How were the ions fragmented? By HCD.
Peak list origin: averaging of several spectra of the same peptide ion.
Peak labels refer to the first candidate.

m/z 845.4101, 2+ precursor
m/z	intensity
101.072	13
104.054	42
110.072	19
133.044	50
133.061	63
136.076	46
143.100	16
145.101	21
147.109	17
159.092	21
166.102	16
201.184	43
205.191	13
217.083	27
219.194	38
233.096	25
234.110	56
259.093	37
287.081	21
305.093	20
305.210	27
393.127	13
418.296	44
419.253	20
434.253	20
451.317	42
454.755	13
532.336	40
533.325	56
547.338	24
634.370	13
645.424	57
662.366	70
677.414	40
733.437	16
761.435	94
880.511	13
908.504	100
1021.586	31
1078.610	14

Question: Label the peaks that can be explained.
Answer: 133.061 y1 +N, 234.110 y2 +T, 418.296 b1 +[+304.2054]-I, 533.325 b2 +D, 662.366 b3 +E, 761.435 b4 +V, 908.504 b5 +F, 1021.586 b6 +I, 1078.610 b7 +G, 217.083 y2-NH3, 634.370 a3, 733.437 a4, 880.511 a5, 233.096 int MT, 287.081 int GSC[+57.0215]-H2O, 305.093 int GSC[+57.0215], 393.127 int C[+57.0215]MT, 104.054 imm. M, 133.044 imm. C(cam), 305.210 whole tag

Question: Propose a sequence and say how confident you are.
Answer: [+304.2054]-IDEVFIGSC[+57.0215]MTN [99%]